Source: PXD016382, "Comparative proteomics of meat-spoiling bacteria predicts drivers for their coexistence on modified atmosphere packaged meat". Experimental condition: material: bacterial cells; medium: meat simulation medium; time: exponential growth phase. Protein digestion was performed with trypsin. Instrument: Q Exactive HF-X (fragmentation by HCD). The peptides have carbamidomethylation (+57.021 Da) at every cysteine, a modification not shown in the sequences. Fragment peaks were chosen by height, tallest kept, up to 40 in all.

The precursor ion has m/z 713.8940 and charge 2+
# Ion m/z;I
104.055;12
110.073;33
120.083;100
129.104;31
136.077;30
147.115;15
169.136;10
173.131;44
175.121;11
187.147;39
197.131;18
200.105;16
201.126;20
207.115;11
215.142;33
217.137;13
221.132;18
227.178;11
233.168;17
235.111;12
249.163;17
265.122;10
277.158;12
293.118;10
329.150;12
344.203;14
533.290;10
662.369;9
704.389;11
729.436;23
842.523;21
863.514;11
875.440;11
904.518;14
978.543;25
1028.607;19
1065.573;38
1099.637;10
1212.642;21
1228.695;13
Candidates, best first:
- ITFSN[Deamidated]GQFSILAK | probable
PTMs: deamidation on N5 | Formula: C66H103N15O20 | Theoretical neutral mass: 1425.7504 Da | Intensity explained: 51% | Species: Carnobacterium maltaromaticum
Interpreted peaks: 120.083 -> imm. F, 129.104 -> y1-H2O, 147.115 -> y1, 187.147 -> a2, 197.131 -> b2-H2O, 201.126 -> y2-NH3, 207.115 -> internal-FS-CO, 215.142 -> b2, 227.178 -> internal-IL, 235.111 -> internal-FS, 344.203 -> b3-H2O, 533.290 -> y10²⁺, 863.514 -> y8, 978.543 -> y9, 1065.573 -> y10, 1212.642 -> y11